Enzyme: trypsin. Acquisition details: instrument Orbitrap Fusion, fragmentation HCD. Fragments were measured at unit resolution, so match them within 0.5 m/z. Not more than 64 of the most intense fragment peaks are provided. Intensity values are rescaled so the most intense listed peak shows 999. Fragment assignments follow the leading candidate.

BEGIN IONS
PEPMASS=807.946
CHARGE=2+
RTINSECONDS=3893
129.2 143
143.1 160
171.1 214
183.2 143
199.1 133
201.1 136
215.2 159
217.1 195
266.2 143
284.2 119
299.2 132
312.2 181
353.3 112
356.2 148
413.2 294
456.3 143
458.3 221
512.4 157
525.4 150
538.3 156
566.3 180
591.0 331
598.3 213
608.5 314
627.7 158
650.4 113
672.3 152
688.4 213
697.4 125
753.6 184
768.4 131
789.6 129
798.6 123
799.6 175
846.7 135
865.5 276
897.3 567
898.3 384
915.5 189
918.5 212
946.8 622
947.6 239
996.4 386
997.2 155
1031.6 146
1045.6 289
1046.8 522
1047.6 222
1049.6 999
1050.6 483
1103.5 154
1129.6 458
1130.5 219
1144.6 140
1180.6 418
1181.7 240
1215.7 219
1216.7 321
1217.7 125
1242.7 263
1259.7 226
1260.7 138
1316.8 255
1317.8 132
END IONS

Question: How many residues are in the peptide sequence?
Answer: Residue count: 16.

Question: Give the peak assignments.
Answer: 598.3 (y(5)), 697.4 (y(6)), 768.4 (y(7)), 865.5 (y(8)), 1049.6 (y(10)), 525.4 (y(10)²⁺), 1259.7 (y(12)), 1316.8 (y(13)), 171.1 (b(2)), 299.2 (b(3)), 356.2 (b(4)), 566.3 (b(6)), 918.5 (b(10)), 1031.6 (y(10)-H2O), 1144.6 (y(11)-H2O), 143.1 (a(2)), 538.3 (a(6)), 1050.6 (y(10)+i), 1260.7 (y(12)+i), 1317.8 (y(13)+i)

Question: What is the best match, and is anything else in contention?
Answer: LGQGPLPSPAVHVTEL 99%

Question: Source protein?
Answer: Wilms tumor protein 1-interacting protein (Wtip, Q7TQJ8), residues 383 to 398.